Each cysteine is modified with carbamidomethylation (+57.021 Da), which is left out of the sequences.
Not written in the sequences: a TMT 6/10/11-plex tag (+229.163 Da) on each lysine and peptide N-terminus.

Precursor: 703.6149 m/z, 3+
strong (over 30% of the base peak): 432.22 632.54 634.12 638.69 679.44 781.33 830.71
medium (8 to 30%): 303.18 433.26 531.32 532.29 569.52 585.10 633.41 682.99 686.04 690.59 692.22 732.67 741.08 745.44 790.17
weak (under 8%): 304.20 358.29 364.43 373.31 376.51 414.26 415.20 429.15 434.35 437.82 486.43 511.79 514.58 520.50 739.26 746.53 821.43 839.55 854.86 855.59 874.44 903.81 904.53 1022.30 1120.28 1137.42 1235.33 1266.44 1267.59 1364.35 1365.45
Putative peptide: YYS[Phospho]DS[Phospho]DDELTVEQR
ID confidence: 0.25
Next best: Y[Phospho]YS[Phospho]DSDDELTVEQR, 0.25; Y[Phospho]YSDS[Phospho]DDELTVEQR, 0.25; YY[Phospho]SDS[Phospho]DDELTVEQR, 0.15
Species: Homo sapiens
Neutral mass: 2107.823 Da
Annotation for the leading candidate: 303.18 y2, 432.22 y3, 531.32 y4, 632.54 y5, 745.44 y6, 373.31 y6²⁺, 874.44 y7, 1235.33 b7, 1364.35 b8, 682.99 b8²⁺, 739.26 b9²⁺, 839.55 b11²⁺, 903.81 b12²⁺, 414.26 y3-H2O, 486.43 y8-H2O²⁺, 1022.30 b6-H3PO4, 511.79 b6-H3PO4²⁺, 1137.42 b7-H3PO4, 569.52 b7-H3PO4²⁺, 1266.44 b8-H3PO4, 634.12 b8-H3PO4²⁺, 690.59 b9-H3PO4²⁺, 741.08 b10-H3PO4²⁺, 854.86 b12-H3PO4²⁺, 790.17 b10²⁺ or b11-H3PO4²⁺, 433.26 y3 M+1, 532.29 y4 M+1, 633.41 y5 M+1, 746.53 y6 M+1, 1267.59 b8-H3PO4 M+1, 1365.45 b8 M+1

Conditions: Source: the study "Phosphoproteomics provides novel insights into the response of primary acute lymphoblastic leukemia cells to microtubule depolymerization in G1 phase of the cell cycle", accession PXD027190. Sample: Homo sapiens. Sample details: strain: ALL-5 primary acute lymphoblastic leukemia cells; material: cells (G1 phase, elutriated); health: acute lymphoblastic leukemia; medium: Iscove's Modified Dulbecco's Medium with supplements; extract: phosphopeptide enriched (TiO2 and Fe-NTA). Digested with trypsin. Spectrometer: Orbitrap Fusion Lumos. Fragment tolerance: 0.5 m/z.